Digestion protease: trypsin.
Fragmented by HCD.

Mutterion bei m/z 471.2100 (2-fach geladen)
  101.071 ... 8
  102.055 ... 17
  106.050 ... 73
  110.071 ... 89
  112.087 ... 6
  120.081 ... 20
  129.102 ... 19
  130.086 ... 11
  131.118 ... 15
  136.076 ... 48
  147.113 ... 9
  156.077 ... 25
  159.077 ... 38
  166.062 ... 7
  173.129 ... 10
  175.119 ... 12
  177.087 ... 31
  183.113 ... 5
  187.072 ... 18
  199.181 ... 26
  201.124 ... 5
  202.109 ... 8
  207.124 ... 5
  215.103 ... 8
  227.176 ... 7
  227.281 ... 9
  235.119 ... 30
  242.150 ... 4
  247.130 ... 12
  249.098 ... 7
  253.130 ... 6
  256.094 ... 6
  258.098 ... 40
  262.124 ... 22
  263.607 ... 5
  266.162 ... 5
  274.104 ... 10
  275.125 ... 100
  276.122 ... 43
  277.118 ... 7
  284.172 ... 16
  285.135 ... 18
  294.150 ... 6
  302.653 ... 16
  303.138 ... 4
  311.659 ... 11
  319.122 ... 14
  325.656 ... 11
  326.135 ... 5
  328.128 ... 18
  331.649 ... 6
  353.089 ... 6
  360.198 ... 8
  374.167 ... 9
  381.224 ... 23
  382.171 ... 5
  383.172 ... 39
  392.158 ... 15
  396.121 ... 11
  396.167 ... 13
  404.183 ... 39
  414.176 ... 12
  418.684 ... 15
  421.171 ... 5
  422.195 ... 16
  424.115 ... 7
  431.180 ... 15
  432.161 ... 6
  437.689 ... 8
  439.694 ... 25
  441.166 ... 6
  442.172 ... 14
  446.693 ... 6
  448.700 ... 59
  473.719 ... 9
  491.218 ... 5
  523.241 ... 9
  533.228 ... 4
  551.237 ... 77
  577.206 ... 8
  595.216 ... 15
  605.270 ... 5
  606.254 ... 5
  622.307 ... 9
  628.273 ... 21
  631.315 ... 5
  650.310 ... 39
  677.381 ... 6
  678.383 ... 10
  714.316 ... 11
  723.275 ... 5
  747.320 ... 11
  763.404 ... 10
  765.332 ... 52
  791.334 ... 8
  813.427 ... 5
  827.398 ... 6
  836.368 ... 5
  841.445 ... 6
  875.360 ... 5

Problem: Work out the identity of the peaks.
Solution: y1 +S at 106.050 | y2 +A at 177.087 | b2 +HH at 275.125 | b3 +F at 422.195 | b4 +E at 551.237 | b4^2 at 276.122 | b5 +V at 650.310 | b5^2 at 325.656 | b6 +D at 765.332 | b6^2 at 383.172 | b7 +A at 836.368 | b7^2 at 418.684 | y2-H2O at 159.077 | y3-H2O at 274.104 | b3-H2O at 404.183 | b4-H2O at 533.228 | b6-H2O at 747.320 | b6-H2O^2 at 374.167 | a2 at 247.130 | a4 at 523.241 | a5 at 622.307 | internal DA at 187.072 | internal VD at 215.103 | internal FE at 277.118 | internal HF at 285.135 | internal HFE-H2O at 396.167 | internal HFE at 414.176 | immonium E at 102.055 | immonium H at 110.071 | immonium F at 120.081

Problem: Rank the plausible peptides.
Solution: HHFEVDAS
Conf.: 0.98

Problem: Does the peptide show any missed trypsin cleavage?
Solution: It has none.

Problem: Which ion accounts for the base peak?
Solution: m/z 275.125: b2, the first 2 residues (HH), charge 1+.